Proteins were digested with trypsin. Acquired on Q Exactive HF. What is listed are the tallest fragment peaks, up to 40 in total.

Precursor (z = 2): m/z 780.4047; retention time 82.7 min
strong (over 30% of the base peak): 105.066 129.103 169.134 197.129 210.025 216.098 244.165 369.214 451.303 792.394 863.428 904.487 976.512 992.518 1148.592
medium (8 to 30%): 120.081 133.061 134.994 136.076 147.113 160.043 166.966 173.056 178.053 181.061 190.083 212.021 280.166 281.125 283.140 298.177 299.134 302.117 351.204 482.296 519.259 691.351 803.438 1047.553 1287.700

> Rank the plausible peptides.
SQPVTAIATTAMGSPK (prob. 0.99)

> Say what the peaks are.
y1-18: 129.103
y1: 147.113
b2: 216.098
y2: 244.165
internal-PVT-18: 280.166
internal-PVT: 298.177
internal-PVTA: 369.214
internal-PVTAI: 482.296
y5: 519.259
y7: 691.351
y8: 792.394
y9: 863.428
y10: 976.512
y11: 1047.553
y12: 1148.592